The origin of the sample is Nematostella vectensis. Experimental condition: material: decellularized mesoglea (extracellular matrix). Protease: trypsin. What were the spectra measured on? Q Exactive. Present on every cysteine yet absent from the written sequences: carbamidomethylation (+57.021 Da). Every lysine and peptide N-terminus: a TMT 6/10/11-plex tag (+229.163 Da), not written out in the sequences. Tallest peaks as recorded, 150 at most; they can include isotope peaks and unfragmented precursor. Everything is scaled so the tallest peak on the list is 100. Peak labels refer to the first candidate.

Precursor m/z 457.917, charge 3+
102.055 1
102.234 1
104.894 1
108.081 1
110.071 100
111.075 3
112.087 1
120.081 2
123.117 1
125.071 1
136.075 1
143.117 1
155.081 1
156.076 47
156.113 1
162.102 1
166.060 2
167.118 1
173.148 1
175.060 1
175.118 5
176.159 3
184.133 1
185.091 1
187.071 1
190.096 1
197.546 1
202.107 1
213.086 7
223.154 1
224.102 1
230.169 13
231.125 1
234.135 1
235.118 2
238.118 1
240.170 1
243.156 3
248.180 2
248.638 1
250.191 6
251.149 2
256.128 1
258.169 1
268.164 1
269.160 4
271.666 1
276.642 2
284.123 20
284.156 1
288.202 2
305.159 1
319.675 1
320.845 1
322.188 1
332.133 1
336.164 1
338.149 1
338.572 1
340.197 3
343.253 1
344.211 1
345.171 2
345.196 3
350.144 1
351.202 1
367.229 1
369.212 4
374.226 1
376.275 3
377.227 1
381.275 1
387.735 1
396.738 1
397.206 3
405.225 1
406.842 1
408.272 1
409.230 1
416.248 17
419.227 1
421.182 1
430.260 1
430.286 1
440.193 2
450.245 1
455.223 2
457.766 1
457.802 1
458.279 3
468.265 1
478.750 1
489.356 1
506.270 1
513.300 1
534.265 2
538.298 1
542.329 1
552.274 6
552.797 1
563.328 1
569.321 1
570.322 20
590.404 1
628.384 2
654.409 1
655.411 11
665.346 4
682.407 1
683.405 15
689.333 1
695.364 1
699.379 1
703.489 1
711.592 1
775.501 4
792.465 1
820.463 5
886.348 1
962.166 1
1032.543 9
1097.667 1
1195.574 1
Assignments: 156.076 [y1], 269.160 [y2], 340.197 [y3], 455.223 [y4], 552.274 [y5], 276.642 [y5^2+], 689.333 [y6], 345.171 [y6^2+], 478.750 [y9^2+], 416.248 [b1], 513.300 [b2], 570.322 [b3], 683.405 [b4], 820.463 [b5], 1032.543 [b7], 251.149 [y2-H2O], 322.188 [y3-H2O], 534.265 [y5-H2O], 336.164 [y6-H2O^2+], 542.329 [a3], 655.411 [a4], 792.465 [a5], 155.081 [internal PG], 185.091 [internal PD-CO], 187.071 [internal DA], 213.086 [internal PD], 235.118 [internal HP], 268.164 [internal PGI], 284.123 [internal PDA], 350.144 [internal HPD], 397.206 [internal PDAL], 405.225 [internal PGIH], 421.182 [internal HPDA], 110.071 [imm. H], 230.169 [intact tag], 111.075 [imm. H 13C]
Sequences that fit:
- WPGIHPDALH | confident, 99%
Modifications: only the fixed ones; Elemental formula: C62[13C]4H95N16[15N]O15; Intensity explained: 75%; Cleavages seen: 9 of 9; From protein: Geranylgeranyl transferase type-1 subunit beta (NEMVEDRAFT_v1g175257, A7SXB0); Organism: Nematostella vectensis; Neutral mass: 1370.729 Da; Termini: one end was not made by the enzyme; Order not fixed by the main ion series: none